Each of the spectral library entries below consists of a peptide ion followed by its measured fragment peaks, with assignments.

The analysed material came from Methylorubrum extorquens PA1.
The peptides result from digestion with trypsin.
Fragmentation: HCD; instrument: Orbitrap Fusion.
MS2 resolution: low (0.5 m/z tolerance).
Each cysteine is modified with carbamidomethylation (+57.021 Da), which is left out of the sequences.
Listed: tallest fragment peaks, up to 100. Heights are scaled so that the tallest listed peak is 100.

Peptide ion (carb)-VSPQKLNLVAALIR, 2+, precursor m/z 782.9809
115.23 : 6 = a1
129.11 : 5
175.19 : 5 = y1
185.07 : 5
212.03 : 23 = b2-H2O
226.17 : 14
239.48 : 5
243.10 : 5
284.27 : 4
286.12 : 6
313.13 : 6
325.15 : 11
344.06 : 8
354.13 : 11
371.42 : 5
386.19 : 7
400.24 : 6
401.06 : 7
412.62 : 8
413.22 : 5
414.14 : 19
415.00 : 7
441.29 : 6
456.75 : 16
463.64 : 9
464.58 : 8
467.25 : 16
472.43 : 11 = y4
479.11 : 5
494.36 : 6
502.79 : 9
527.38 : 21
529.40 : 6
540.15 : 5
543.34 : 13 = y5
544.25 : 5 = y5 isotope
556.07 : 21 = y10++
561.06 : 7
580.02 : 6
581.61 : 5
594.38 : 5
597.39 : 4
600.15 : 6
610.02 : 6
619.05 : 20
620.26 : 11
635.53 : 5
642.36 : 17 = y6
643.40 : 8 = y6 isotope
650.42 : 6
651.65 : 8
660.24 : 14
668.63 : 100 = y12++
669.71 : 7
694.97 : 15
696.66 : 10 = b6
703.16 : 13 = y13-H2O++
709.33 : 5
712.19 : 61 = y13++
718.38 : 6
752.99 : 6
755.55 : 5 = y7
756.25 : 19
758.69 : 4
761.70 : 53
770.20 : 6
773.85 : 8
774.70 : 27
780.25 : 6
793.61 : 5
799.57 : 5
819.91 : 5
827.55 : 8
828.50 : 8
856.63 : 5
869.66 : 36 = y8
870.59 : 13 = y8 isotope
905.37 : 6
912.57 : 21
913.42 : 13
914.57 : 12
917.67 : 5
920.49 : 9
926.64 : 13
927.75 : 7
946.65 : 5
982.77 : 44 = y9
983.78 : 8 = y9 isotope
995.42 : 4
1004.61 : 5 = b9-H2O
1022.44 : 5
1027.53 : 9
1039.71 : 7
1110.75 : 26 = y10
1111.84 : 12 = y10 isotope
1161.72 : 5
1214.73 : 6
1239.96 : 6
1249.53 : 5
1336.01 : 7
Conf.: 85%

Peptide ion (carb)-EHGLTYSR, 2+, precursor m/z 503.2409
110.19 : 20 = imm(H)
129.23 : 4
133.14 : 2
136.15 : 4 = imm(Y)
145.14 : 2 = a1
156.13 : 2
158.01 : 4
166.11 : 5
167.08 : 2
173.20 : 3
175.19 : 9 = y1
187.10 : 2
195.11 : 5
199.06 : 2
221.12 : 8
239.04 : 5
245.13 : 2 = y2-NH3
246.27 : 2
249.13 : 19
250.13 : 4
262.11 : 3 = y2
264.83 : 5
267.08 : 17
268.19 : 2
281.03 : 3
282.03 : 2
290.13 : 2
293.09 : 10 = b2-NH3
293.91 : 2
298.96 : 3
306.08 : 7
307.12 : 2
308.22 : 2
310.05 : 15 = b2
324.15 : 3
329.03 : 2
349.88 : 5
367.10 : 13 = b3
373.12 : 2
374.45 : 2
380.80 : 2
391.24 : 5
402.47 : 3
408.19 : 11 = y3-NH3 or y7-H2O++
408.99 : 2
413.70 : 3
415.04 : 3
417.17 : 100 = y7++
417.82 : 21
419.25 : 5
420.34 : 2
422.27 : 4
425.08 : 10 = y3
426.32 : 4
428.12 : 2
429.17 : 2
436.16 : 2
442.08 : 2
449.09 : 2
450.23 : 2
450.99 : 2
452.23 : 3 = a4
455.02 : 4
459.30 : 4
460.70 : 2
462.97 : 3
464.04 : 20
464.67 : 8
465.53 : 3
472.70 : 31
473.32 : 12
476.68 : 2
477.54 : 2
480.19 : 6 = b4
481.57 : 19
482.31 : 8
485.23 : 2
486.13 : 4
494.53 : 28 = precursor-H2O++
495.24 : 5
505.81 : 2
516.19 : 2
520.30 : 2
526.27 : 30 = y4
527.40 : 3 = y4 isotope
547.35 : 2
581.39 : 2
621.58 : 2
639.35 : 20 = y5
640.37 : 3 = y5 isotope
646.43 : 2
648.65 : 2
655.25 : 2
678.45 : 5
679.48 : 2
686.36 : 2
696.40 : 92 = y6
697.37 : 23 = y6 isotope
756.88 : 2
833.64 : 2
Conf.: 90%